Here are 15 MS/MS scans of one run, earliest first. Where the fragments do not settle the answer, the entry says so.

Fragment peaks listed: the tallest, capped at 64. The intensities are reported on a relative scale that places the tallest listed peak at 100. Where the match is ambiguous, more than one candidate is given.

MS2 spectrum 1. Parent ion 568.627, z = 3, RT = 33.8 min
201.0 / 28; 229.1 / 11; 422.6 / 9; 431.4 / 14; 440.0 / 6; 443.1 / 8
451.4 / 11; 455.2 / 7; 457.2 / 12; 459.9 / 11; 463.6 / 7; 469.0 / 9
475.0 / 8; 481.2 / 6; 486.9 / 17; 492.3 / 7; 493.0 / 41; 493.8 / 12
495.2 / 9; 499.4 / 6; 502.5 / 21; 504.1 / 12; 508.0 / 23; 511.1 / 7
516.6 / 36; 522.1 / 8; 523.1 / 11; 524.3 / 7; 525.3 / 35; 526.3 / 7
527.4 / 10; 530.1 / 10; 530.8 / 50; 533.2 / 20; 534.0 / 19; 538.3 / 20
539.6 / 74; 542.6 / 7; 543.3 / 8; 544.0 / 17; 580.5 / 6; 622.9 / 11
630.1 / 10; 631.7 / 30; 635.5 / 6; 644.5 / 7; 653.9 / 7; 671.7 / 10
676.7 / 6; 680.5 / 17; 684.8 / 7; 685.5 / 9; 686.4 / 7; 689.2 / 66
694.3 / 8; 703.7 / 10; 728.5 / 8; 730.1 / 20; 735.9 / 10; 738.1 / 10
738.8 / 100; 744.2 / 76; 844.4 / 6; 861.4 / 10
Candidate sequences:
  DIVDKNSASANRSKQA (confidence 90%)
Calculated mass: 1702.8598 Da; Backbone bonds with an ion: 6 of 15; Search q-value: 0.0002; Measured neutral mass: 1702.859 Da
Fragment ions:
201.0  a2 or y2-NH3
229.1  b2
431.4  y8²⁺
443.1  b4
530.8  y15³⁺
543.3  a5
631.7  y12²⁺
685.5  b6 or y6-H2O
689.2  y13²⁺
738.8  y14²⁺
744.2  b14²⁺
844.4  y8-NH3
861.4  y8

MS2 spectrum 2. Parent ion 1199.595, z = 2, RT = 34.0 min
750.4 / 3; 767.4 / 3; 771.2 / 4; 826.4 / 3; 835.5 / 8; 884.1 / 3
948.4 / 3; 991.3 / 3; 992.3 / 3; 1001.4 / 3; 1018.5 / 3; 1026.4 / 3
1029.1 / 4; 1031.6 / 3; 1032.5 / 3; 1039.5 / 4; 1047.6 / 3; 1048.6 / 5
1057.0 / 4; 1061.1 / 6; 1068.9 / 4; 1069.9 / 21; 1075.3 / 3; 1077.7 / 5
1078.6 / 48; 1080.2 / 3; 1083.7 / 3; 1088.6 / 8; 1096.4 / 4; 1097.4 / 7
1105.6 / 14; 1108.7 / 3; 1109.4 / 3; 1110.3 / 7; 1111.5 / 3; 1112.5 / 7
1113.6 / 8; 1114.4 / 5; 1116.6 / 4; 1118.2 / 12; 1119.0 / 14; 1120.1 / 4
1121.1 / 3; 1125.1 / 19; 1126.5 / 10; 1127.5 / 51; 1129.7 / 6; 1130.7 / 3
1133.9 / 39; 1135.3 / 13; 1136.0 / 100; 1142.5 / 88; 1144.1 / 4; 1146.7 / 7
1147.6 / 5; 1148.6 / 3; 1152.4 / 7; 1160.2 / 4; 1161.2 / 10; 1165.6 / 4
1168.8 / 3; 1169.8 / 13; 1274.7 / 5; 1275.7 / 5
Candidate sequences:
  DVGTNNETHRKNHQYMGLRK (confidence 90%)
Calculated mass: 2397.1720 Da; Backbone bonds with an ion: 6 of 19; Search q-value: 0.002; Measured neutral mass: 2397.175 Da
Fragment ions:
767.4  y6
1032.5  y8
1126.5  b19²⁺
1142.5  y19²⁺
1146.7  y9
1147.6  y9 isotope
1274.7  y10
1275.7  y10 isotope

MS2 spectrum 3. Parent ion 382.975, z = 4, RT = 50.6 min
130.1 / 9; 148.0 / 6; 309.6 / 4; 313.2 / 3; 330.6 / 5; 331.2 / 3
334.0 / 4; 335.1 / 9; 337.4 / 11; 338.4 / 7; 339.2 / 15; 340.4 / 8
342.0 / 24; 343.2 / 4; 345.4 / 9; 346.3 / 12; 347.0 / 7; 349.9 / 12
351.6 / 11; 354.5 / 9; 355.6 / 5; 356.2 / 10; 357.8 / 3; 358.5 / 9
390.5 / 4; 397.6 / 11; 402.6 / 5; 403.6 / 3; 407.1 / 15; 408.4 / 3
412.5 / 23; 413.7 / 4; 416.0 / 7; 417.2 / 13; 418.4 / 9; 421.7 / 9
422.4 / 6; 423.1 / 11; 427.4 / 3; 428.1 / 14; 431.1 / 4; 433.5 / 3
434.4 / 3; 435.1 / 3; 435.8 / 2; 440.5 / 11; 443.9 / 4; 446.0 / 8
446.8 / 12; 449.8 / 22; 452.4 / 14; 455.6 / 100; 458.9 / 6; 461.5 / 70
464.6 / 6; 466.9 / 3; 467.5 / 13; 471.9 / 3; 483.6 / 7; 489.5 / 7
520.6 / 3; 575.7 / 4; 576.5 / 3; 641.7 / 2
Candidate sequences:
  DLRKRLQKLETE (confidence 99%)
Calculated mass: 1527.8733 Da; Backbone bonds with an ion: 2 of 11; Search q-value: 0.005; Measured neutral mass: 1527.871 Da
Fragment ions:
130.1  y1-H2O
148.0  y1
446.8  b7-H2O²⁺
455.6  b7²⁺
461.5  b11³⁺

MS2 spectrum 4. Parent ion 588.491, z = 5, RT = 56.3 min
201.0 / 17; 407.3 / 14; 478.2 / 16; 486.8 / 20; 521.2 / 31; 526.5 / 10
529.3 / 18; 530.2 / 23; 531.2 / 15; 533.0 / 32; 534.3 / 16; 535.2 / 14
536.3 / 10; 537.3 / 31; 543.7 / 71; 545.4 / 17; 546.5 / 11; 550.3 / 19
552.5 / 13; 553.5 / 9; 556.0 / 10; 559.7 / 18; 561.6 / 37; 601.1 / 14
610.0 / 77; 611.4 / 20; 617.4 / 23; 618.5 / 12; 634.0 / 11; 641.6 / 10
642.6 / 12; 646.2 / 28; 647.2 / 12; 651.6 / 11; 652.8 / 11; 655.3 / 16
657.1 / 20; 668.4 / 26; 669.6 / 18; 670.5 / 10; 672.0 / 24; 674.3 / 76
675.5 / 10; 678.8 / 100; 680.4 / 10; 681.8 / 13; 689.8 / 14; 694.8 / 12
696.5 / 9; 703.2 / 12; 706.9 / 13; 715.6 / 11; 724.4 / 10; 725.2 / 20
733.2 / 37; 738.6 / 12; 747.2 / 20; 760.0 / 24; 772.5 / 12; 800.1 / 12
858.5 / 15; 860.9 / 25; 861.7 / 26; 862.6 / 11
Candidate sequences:
  DIEKEKYALKPMNC[+57.0215]PGHC[+57.0215]VMFKSR (confidence 99%)
Calculated mass: 2937.4122 Da; Backbone bonds with an ion: 8 of 23; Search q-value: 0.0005; Measured neutral mass: 2937.419 Da
Fragment ions:
201.0  a2
521.2  b13³⁺
533.0  y8²⁺
537.3  y4
561.6  y9²⁺
610.0  b10²⁺ or y10²⁺
668.4  y5
678.8  y17³⁺
733.2  y18³⁺
747.2  y12²⁺
860.9  y14²⁺ or b14²⁺

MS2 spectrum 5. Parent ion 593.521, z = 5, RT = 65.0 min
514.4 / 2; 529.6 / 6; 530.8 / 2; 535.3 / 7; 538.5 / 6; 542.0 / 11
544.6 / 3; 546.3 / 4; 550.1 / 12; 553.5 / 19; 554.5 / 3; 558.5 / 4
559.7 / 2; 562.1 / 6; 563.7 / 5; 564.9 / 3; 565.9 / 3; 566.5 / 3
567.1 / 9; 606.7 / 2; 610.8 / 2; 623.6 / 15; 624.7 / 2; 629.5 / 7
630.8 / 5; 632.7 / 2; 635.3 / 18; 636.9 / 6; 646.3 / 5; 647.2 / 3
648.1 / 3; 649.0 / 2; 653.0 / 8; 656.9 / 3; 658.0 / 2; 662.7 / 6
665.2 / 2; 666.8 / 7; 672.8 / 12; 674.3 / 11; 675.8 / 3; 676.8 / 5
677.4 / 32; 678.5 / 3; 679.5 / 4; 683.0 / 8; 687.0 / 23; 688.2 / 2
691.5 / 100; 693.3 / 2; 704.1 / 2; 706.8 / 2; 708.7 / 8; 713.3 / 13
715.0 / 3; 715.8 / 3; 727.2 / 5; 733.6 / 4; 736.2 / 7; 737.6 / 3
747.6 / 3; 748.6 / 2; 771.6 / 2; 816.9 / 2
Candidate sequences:
  DSGPAPKLYEKFHFTTSGVAQRAKKTV (confidence 90%)
Calculated mass: 2962.5665 Da; Backbone bonds with an ion: 2 of 26; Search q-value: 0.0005; Measured neutral mass: 2962.569 Da
Fragment ions:
623.6  y12²⁺
635.3  b7-H2O
674.3  y13²⁺

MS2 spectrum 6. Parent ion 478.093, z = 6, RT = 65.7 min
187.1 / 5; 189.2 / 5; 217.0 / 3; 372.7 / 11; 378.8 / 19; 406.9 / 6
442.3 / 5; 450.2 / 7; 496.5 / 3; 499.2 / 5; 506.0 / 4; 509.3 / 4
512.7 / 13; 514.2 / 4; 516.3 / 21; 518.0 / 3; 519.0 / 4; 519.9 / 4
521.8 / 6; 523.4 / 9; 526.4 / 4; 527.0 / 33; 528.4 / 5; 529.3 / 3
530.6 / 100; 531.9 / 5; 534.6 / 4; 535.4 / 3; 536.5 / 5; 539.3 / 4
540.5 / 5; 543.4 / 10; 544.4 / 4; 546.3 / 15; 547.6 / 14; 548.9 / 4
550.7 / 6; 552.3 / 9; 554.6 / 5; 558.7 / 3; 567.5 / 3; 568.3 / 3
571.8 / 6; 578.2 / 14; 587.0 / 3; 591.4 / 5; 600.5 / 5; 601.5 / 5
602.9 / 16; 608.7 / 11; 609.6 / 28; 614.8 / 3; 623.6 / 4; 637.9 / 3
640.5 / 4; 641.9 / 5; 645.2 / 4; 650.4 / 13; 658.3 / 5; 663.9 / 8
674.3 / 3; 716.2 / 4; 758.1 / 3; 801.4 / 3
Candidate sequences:
  DTASKFGHGRFQTPAEAKQFLGTLKK (confidence 90%)
Calculated mass: 2862.5141 Da; Backbone bonds with an ion: 4 of 25; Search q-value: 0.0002; Measured neutral mass: 2862.514 Da
Fragment ions:
217.0  b2
546.3  y5
602.9  b11²⁺
650.4  b6

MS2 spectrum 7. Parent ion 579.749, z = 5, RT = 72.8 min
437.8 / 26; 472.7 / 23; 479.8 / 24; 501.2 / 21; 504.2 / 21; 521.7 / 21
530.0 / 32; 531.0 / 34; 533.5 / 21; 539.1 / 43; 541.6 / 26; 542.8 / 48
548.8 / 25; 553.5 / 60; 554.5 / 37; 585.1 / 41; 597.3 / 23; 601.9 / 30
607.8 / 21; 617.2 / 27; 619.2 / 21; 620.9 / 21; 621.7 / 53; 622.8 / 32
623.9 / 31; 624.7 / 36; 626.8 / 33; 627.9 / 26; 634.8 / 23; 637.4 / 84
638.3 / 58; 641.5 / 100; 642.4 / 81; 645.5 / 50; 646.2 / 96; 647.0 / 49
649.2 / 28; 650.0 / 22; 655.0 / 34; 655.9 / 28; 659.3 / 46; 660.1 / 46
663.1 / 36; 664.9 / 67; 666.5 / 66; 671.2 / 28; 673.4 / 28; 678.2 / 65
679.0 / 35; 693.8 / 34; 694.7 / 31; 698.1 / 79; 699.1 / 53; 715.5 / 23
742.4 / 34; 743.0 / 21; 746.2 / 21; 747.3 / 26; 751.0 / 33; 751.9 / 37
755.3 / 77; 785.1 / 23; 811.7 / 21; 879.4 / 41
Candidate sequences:
  DAKSKNARLALLLNLSKTPTRETLIK (confidence 90%)
Calculated mass: 2893.7077 Da; Backbone bonds with an ion: 4 of 25; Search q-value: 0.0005; Measured neutral mass: 2893.709 Da
Fragment ions:
501.2  y13³⁺
698.1  b13²⁺
715.5  b7
751.0  y13²⁺
755.3  b14²⁺
811.7  b15²⁺

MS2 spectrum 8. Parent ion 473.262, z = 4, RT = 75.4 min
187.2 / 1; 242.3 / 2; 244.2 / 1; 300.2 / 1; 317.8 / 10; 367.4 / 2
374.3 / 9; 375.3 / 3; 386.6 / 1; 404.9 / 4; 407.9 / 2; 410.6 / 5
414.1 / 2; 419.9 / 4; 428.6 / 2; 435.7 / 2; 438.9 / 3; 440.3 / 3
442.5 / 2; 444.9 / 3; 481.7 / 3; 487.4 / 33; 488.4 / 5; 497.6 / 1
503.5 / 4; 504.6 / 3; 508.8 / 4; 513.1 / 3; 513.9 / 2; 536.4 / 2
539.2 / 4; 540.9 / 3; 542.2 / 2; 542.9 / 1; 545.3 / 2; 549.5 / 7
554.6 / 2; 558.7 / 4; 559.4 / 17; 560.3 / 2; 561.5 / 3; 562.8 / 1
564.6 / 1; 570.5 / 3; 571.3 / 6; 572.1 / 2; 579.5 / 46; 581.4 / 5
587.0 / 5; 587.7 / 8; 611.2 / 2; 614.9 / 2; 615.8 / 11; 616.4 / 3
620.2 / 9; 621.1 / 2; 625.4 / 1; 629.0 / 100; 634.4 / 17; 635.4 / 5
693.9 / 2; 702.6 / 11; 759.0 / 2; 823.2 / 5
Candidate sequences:
  DPSLRKMGTGNVFIKNL (confidence 99%)
Calculated mass: 1889.0193 Da; Backbone bonds with an ion: 6 of 16; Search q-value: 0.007; Measured neutral mass: 1889.019 Da
Fragment ions:
317.8  y5²⁺
374.3  y3
375.3  y3 isotope
487.4  y4
488.4  y4 isotope
503.5  y9²⁺
579.5  b11²⁺
616.4  y5-H2O
620.2  b12-H2O²⁺ or b12-NH3²⁺
629.0  b12²⁺
634.4  y5
635.4  y5 isotope
702.6  b13²⁺
759.0  b14²⁺
823.2  b15²⁺

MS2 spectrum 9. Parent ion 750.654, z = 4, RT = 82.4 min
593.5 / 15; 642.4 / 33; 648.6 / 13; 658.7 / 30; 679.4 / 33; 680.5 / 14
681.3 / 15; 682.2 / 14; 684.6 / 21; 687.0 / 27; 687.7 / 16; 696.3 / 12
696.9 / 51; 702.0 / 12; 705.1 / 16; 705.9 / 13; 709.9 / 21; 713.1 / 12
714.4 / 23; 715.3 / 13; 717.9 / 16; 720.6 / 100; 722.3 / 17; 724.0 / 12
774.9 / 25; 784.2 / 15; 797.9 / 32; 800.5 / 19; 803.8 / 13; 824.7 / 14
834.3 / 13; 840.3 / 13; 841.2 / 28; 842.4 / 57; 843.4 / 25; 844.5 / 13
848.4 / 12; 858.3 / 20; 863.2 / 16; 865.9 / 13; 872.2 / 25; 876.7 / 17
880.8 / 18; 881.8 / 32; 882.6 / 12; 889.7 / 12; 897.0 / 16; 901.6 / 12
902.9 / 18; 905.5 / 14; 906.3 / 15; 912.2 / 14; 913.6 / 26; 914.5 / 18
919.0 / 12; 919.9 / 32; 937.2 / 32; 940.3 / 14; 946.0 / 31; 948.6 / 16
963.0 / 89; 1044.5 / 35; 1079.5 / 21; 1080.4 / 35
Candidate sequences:
  DKILKERIEARNTLENYAYSLKGQF (confidence 99%)
Calculated mass: 2998.5876 Da; Backbone bonds with an ion: 7 of 24; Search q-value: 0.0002; Measured neutral mass: 2998.587 Da
Fragment ions:
642.4  b16³⁺
679.4  y6
680.5  y6 isotope
824.7  y14²⁺
842.4  y7
843.4  y7 isotope
881.8  y22³⁺
913.6  y8
914.5  y8 isotope
919.9  y23³⁺
963.0  b16²⁺
1044.5  b17²⁺

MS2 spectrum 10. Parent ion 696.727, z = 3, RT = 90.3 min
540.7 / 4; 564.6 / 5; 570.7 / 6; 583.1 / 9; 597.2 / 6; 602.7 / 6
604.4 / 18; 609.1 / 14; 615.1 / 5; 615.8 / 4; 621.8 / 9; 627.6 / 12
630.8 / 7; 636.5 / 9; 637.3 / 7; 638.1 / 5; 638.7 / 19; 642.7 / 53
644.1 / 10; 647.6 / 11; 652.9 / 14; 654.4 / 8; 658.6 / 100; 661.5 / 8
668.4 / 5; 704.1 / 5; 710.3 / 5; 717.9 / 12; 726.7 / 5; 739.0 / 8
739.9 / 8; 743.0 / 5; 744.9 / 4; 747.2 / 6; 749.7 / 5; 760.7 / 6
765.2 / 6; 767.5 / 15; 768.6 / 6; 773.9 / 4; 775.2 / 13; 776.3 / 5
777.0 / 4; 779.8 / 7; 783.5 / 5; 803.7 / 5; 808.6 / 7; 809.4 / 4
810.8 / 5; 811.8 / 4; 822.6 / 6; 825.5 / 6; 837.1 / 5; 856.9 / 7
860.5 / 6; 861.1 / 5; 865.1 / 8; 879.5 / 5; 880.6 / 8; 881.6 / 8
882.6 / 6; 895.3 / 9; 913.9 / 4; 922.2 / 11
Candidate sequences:
  DLNLRAGRLAQLLNTRTY (confidence 90%)
Calculated mass: 2087.1600 Da; Backbone bonds with an ion: 6 of 17; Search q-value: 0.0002; Measured neutral mass: 2087.159 Da
Fragment ions:
654.4  y5
658.6  y17³⁺
717.9  b13²⁺
739.0  y13²⁺
767.5  y6
768.6  y6 isotope
775.2  b14²⁺
880.6  y7

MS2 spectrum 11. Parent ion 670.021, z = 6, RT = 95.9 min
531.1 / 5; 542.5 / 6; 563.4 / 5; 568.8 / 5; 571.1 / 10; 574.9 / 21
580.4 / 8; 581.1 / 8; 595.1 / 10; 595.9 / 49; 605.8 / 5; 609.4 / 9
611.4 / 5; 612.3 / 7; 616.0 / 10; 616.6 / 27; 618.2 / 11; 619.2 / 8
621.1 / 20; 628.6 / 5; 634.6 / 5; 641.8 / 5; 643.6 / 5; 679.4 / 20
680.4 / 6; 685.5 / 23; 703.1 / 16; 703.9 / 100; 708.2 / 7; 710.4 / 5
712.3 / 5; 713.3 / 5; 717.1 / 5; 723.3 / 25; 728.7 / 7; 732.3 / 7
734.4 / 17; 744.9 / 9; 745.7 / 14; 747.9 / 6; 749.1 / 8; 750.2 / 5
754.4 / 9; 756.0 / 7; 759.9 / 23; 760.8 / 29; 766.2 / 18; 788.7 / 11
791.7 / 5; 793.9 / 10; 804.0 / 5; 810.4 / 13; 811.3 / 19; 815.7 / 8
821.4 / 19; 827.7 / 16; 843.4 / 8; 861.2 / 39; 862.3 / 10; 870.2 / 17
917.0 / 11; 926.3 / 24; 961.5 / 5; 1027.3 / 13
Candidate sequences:
  DFAKKLEAKSQLESYISNIETTISEPNVM[+15.9949]MKLKRG (confidence 55%)
  DFAKKLEAKSQLESYISNIETTISEPNVMM[+15.9949]KLKRG (confidence 35%)
Same sequence; the site is what is uncertain.
Measured neutral mass: 4014.082 Da
Fragment ions (top candidate):
732.3  y6
744.9  b13²⁺
788.7  b14²⁺
870.2  b15²⁺
1027.3  b18²⁺

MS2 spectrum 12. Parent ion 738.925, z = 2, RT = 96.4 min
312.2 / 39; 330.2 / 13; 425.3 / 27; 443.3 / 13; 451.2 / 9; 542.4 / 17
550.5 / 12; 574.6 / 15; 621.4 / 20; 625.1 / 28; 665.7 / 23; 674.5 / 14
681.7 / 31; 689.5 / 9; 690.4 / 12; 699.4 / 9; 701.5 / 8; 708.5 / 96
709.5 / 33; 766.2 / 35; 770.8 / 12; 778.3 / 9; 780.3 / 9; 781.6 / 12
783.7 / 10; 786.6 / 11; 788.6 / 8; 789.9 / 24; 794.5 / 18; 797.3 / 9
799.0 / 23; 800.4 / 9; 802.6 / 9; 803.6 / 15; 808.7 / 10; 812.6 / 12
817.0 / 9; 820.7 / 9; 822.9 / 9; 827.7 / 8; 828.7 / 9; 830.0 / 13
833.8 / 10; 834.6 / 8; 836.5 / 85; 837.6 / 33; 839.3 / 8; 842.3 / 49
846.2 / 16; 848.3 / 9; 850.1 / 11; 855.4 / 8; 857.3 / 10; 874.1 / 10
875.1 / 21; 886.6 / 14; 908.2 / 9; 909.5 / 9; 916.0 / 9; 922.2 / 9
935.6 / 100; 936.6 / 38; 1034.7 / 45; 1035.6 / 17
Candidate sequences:
  DLTLVVKSAVFRE (confidence 99%)
Calculated mass: 1475.8348 Da; Backbone bonds with an ion: 10 of 12; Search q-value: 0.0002; Measured neutral mass: 1475.835 Da
Fragment ions:
312.2  b3-H2O
330.2  b3
425.3  b4-H2O
443.3  b4
451.2  y3
542.4  b5
550.5  y4
574.6  y10²⁺
621.4  y5
625.1  y11²⁺
681.7  y12²⁺
690.4  y6-H2O
708.5  y6
709.5  y6 isotope
836.5  y7
837.6  y7 isotope
935.6  y8
936.6  y8 isotope
1034.7  y9
1035.6  y9 isotope

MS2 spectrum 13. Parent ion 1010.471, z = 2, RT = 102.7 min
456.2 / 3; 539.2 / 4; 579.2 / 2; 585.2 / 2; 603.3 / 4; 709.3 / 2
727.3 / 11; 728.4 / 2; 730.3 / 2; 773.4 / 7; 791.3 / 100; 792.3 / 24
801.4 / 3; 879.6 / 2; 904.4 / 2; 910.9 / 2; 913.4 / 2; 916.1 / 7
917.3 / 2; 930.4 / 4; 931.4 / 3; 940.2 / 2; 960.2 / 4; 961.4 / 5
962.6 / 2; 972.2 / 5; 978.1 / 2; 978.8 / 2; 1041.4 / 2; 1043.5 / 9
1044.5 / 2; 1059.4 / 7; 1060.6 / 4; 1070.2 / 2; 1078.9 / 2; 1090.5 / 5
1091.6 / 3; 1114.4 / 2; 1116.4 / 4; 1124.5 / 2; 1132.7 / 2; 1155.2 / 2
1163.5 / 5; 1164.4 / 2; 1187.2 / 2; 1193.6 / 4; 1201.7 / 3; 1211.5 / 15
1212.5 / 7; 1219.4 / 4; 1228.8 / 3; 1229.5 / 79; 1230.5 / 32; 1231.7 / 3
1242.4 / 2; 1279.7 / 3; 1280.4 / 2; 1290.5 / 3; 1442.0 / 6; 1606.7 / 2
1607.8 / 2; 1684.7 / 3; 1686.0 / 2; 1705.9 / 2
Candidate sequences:
  DAKVGSATAEEGIPDGWM[+15.9949]GL (confidence 99%)
Calculated mass: 2018.9255 Da; Backbone bonds with an ion: 10 of 19; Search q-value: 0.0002; Measured neutral mass: 2018.927 Da
Fragment ions:
579.2  y5
730.3  b8
773.4  a9
791.3  y7
792.3  y7 isotope
801.4  b9
904.4  y8
913.4  b10-NH3
930.4  b10
931.4  b10 isotope
961.4  y9
1041.4  b11-H2O
1059.4  b11
1090.5  y10
1091.6  y10 isotope
1116.4  b12
1211.5  b13-H2O
1219.4  y11
1229.5  b13
1230.5  b13 isotope
1290.5  y12
1606.7  y16
1607.8  y16 isotope
1684.7  b17
1705.9  y17

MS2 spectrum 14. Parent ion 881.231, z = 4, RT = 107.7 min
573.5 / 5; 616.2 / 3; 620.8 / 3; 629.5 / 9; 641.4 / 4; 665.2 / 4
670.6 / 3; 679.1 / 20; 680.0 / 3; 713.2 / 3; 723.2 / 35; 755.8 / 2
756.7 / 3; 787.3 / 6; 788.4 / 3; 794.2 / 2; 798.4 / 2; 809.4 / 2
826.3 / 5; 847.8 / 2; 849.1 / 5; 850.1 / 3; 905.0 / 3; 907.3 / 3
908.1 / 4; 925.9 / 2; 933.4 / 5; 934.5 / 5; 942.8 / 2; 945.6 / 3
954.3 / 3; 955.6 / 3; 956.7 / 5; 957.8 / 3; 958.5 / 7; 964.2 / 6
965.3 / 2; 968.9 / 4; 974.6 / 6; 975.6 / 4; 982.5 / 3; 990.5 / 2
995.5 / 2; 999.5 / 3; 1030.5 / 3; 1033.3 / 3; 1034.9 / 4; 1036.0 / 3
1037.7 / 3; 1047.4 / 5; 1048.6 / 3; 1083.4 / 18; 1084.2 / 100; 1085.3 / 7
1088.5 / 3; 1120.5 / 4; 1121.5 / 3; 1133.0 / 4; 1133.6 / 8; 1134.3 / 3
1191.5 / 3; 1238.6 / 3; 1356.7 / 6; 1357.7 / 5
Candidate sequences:
  DDNRVLGYNPLVPAALVQQEIPVSETSRKVIT (confidence 90%)
Calculated mass: 3520.8889 Da; Backbone bonds with an ion: 3 of 31; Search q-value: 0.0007; Measured neutral mass: 3520.895 Da
Fragment ions:
629.5  b11²⁺
679.1  b12²⁺
723.2  y20³⁺
1047.4  b9
1048.6  b9 isotope
1083.4  y20²⁺
1356.7  b12
1357.7  b12 isotope

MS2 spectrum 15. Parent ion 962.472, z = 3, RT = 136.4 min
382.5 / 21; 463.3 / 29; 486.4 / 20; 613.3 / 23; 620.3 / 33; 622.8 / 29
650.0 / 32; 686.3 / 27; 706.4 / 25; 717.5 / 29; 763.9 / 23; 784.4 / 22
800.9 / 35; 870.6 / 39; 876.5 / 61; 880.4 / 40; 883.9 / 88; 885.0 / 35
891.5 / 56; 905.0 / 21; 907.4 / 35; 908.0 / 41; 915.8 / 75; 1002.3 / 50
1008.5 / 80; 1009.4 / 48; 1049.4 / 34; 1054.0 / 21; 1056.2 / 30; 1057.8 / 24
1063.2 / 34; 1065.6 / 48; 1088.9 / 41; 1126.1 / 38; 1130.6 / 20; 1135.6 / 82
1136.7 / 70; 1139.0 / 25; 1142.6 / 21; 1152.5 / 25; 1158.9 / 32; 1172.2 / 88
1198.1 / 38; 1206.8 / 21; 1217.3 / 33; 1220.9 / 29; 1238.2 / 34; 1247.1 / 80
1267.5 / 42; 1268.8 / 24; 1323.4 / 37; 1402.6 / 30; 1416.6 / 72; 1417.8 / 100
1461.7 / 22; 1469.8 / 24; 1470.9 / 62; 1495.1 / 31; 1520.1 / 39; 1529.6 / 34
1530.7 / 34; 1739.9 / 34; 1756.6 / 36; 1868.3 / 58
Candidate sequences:
  DEEGINVLPYLLLPLAGPEELSEEDM (confidence 60%)
Measured neutral mass: 2884.394 Da
Fragment ions:
784.4  b14²⁺
870.6  b8
876.5  b16²⁺
905.0  b17²⁺
1130.6  b10
1135.6  y10
1136.7  y10 isotope
1139.0  b21²⁺
1206.8  y11
1247.1  b23²⁺
1416.6  y13
1469.8  b13
1529.6  y14
1530.7  y14 isotope

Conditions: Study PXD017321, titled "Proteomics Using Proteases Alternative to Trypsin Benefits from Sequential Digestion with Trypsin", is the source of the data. Sample: Schizosaccharomyces pombe OY26. Conditions of this sample: strain: oy26; material: whole cell lysate; extract: in-gel digest with AspN. Proteins were digested with Asp-N. Spectra were recorded on LTQ Orbitrap Elite using CID fragmentation. The fragment scans are low resolution (about ±0.5 m/z).